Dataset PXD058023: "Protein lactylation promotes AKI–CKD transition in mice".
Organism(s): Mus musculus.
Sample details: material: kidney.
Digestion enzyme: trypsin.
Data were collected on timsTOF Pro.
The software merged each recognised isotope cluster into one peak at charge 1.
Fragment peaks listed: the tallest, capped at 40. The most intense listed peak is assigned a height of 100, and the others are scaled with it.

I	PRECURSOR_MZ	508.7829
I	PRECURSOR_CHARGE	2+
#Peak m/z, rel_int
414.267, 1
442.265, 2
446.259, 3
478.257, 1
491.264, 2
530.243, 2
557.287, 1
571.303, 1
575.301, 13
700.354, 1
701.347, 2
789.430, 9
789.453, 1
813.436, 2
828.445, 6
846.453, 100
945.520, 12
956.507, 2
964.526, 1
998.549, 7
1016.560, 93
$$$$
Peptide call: AVGK[+86.0368]EELGK
Estimated confidence: 90%
Modifications: hydroxyisobutyrylation on K4; Elemental formula: C44H77N11O16; Theoretical neutral mass: 1015.5550 Da; Share of listed intensity explained: 94%; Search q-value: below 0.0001; Residues whose order the peaks leave open: G8-K9
Peak identities: 414.267 = a4, 442.265 = b4, 446.259 = y4, 530.243 = GK[+86.0368]EE internal, 557.287 = y5-H2O, 571.303 = b5, 575.301 = y5, 700.354 = b6, 789.430 = y6, 813.436 = b7, 828.445 = y7-H2O, 846.453 = y7, 945.520 = y8, 1016.560 = precursor